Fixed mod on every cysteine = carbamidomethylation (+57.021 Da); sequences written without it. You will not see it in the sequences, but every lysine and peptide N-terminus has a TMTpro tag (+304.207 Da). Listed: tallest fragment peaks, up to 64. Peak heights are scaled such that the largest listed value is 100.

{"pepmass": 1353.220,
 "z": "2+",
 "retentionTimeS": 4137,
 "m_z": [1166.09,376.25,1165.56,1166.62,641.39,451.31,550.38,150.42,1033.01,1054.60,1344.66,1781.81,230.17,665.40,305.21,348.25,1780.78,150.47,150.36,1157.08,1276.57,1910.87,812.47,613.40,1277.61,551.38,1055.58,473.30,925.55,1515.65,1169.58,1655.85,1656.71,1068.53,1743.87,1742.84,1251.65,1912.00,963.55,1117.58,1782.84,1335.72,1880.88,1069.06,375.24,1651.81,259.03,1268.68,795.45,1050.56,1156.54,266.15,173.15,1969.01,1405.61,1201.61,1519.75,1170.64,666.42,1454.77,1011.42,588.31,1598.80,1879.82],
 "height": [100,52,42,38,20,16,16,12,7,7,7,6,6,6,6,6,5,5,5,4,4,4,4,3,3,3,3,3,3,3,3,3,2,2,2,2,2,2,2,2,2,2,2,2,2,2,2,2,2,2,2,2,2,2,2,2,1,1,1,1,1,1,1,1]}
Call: APPAPGPASGGSGEVDELFDVK, probability 90%
Modified residues: only the fixed ones
Formula: C108[13C]14H191N25[15N]4O39
Calculated monoisotopic mass: 2704.4205 Da
Intensity explained: 38%
Cleavages seen: 15 of 21
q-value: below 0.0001
Measured neutral mass: 2704.425 Da
Order not fixed by the main ion series: P5-A8, G11-S12, G13-E14, V15-D16
Marked peaks:
376.25 b1
641.39 b4
451.31 y1
550.38 y2
1033.01 y18^2+
1054.60 y6
665.40 y3
305.21 tag ion
348.25 a1
1157.08 y21-NH3^2+
812.47 y4
613.40 a4
473.30 b2
925.55 y5
1655.85 y13
1068.53 y19^2+
1742.84 y14
1251.65 b12
963.55 b8
1651.81 b16
1268.68 y8
795.45 y4-NH3
266.15 PPA internal
1454.77 y10
1598.80 y12

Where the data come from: Organisms in this study: Homo sapiens and Bos taurus. Experimental condition: strain: Expi293; material: cell line tryptic peptides; treatment: Tris quench. The peptides result from digestion with trypsin. The fragmentation method was HCD, and the measurements were made on Orbitrap Ascend.